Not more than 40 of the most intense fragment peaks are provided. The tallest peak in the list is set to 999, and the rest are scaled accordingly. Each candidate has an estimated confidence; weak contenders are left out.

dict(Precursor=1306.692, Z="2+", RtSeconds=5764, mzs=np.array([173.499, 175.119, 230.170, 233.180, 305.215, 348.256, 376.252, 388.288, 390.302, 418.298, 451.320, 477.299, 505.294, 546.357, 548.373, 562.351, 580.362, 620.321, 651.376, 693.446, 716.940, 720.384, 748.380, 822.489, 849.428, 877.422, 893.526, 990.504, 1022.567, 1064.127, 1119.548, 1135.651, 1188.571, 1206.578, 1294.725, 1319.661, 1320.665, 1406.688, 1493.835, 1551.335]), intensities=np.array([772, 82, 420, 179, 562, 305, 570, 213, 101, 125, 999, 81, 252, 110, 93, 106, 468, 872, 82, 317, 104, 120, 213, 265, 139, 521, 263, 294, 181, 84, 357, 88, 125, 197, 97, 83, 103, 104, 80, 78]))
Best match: [+304.2071]-AEDQELESLSAIEAELEK[+304.2071] (high, 99%)
PTMs: a TMTpro tag on the N-terminus and a TMTpro tag on K18 | Chemical formula: C100[13C]14H188N22[15N]4O42 | Calculated monoisotopic mass: 2611.3726 Da | Matched intensity: 75% | Bond coverage: 17 of 17 | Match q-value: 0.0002 | Protein match: Chromogranin-A (Chga, P10354) | Order not shown by the fragments: none
Peak annotations:
- 451.320: y1
- 580.362: y2
- 693.446: y3
- 822.489: y4
- 893.526: y5
- 1022.567: y6
- 1135.651: y7
- 1493.835: y11
- 376.252: b1
- 505.294: b2
- 620.321: b3
- 748.380: b4
- 877.422: b5
- 990.504: b6
- 1119.548: b7
- 1206.578: b8
- 1319.661: b9
- 1406.688: b10
- 562.351: y2-H2O
- 1188.571: b8-H2O
- 348.256: a1
- 477.299: a2
- 720.384: a4
- 849.428: a5
- 305.215: intact tag
- 1320.665: b9+i

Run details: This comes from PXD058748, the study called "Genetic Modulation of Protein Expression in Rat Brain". Sample origin: Rattus norvegicus. Sample conditions: material: whole brain. Proteins were cut into peptides with trypsin. These are HCD spectra acquired on Orbitrap Fusion.